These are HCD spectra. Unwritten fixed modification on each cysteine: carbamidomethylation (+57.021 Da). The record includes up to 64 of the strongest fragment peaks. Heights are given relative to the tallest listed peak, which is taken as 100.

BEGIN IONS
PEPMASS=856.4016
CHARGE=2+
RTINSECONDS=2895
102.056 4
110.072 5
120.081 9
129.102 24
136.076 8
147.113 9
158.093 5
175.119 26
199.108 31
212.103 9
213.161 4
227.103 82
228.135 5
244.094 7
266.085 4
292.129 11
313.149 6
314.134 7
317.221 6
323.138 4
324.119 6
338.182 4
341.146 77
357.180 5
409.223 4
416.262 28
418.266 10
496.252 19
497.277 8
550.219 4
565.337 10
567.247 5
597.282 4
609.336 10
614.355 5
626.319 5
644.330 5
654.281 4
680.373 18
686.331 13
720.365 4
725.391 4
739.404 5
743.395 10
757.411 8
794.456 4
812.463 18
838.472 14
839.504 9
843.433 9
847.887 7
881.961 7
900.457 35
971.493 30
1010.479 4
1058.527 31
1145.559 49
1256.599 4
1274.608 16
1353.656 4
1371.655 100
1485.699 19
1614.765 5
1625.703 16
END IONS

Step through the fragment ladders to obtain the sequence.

The precursor ion (m/z 856.4016, charge 2+) has a neutral mass of 1710.789 Da.

y series, reading in from the C-terminus, initial value water plus a proton (19.018):
y1 175.119: +156.101 = R
y2 338.182: +163.063 = Y
y3 409.223: +71.041 = A
y4 496.252: +87.029 = S
y5 609.336: +113.084 = L/I
y6 680.373: +71.037 = A
y7 843.433: +163.060 = Y
y8 900.457: +57.024 = G
y9 971.493: +71.036 = A
y10 1058.527: +87.034 = S
y11 1145.559: +87.032 = S
y12 1274.608: +129.049 = E
y13 1371.655: +97.047 = P
y14 1485.699: +114.044 = N
Last y ion to MH+: 226.10 = a gap, perhaps E + P

b series, N-terminal end first, starting from the mass of a proton (1.007):
b2 227.103: +226.096 = a gap, perhaps E + P
b3 341.146: +114.043 = N
b5 567.247: +226.101 = a gap, perhaps E + P

Putting the steps together: <gap 226.096>NPESSAGYALSAYR. This is not a full sequence. L is written for L/I.

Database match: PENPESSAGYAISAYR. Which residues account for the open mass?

226.096 Da is PE, whose residues add up to 226.095.
Calculated mass 1710.785 Da; observed 1710.789 Da.

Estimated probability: 0.99
Interpreted peaks: 102.056 [Imm-E] | 136.076 [Imm-Y] | 158.093 [y1-NH3] | 175.119 [y1] | 199.108 [a2] | 212.103 [NP internal] | 227.103 [b2] | 244.094 [EN internal] | 292.129 [AGY internal] | 313.149 [a3] | 314.134 [PES internal] | 323.138 [b3-H2O] | 324.119 [b3-NH3] | 338.182 [y2] | 341.146 [b3] | 409.223 [y3] | 496.252 [y4] | 550.219 [b5-NH3] | 567.247 [b5] | 609.336 [y5] | 680.373 [y6] | 686.331 [y13^2] | 843.433 [y7] | 847.887 [parent-NH3^2] | 900.457 [y8] | 971.493 [y9] | 1058.527 [y10] | 1145.559 [y11] | 1256.599 [y12-H2O] | 1274.608 [y12] | 1353.656 [y13-H2O] | 1371.655 [y13] | 1485.699 [y14]